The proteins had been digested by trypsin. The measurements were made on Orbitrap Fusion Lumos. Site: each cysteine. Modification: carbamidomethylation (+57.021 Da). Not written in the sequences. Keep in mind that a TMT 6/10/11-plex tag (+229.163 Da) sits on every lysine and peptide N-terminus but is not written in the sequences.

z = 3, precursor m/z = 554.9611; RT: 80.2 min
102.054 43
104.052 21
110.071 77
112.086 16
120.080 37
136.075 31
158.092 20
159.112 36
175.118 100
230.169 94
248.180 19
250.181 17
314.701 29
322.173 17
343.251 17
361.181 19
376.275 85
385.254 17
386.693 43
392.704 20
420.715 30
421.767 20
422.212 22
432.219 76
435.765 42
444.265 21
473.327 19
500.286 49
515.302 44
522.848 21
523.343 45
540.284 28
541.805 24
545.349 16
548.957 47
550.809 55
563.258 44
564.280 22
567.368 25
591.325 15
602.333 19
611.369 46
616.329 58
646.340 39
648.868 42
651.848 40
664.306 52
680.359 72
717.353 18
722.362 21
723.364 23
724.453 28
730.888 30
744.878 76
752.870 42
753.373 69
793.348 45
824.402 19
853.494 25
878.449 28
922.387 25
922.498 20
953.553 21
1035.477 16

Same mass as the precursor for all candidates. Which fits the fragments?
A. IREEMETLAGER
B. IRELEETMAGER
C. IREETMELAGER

Which one? B, IRELEETMAGER.

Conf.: 0.99
Fragment matches: 102.054: immonium E | 104.052: immonium M | 112.086: immonium R-NH3 | 158.092: y1-NH3 | 175.118: y1 | 230.169: whole tag | 250.181: b2 2+ | 314.701: b3 2+ | 343.251: b1 | 361.181: y3 | 432.219: y4 | 435.765: b5 2+ | 500.286: b6 2+ | 541.805: b7-H2O 2+ | 548.957: precursor-H2O 3+ | 550.809: b7 2+ | 563.258: y5 | 611.369: b3-NH3 | 616.329: b8 2+ | 651.848: b9 2+ | 664.306: y6 | 680.359: b10 2+ | 724.453: b4-NH3 | 744.878: b11 2+ | 793.348: y7 | 853.494: b5-NH3 | 922.387: y8 | 1035.477: y9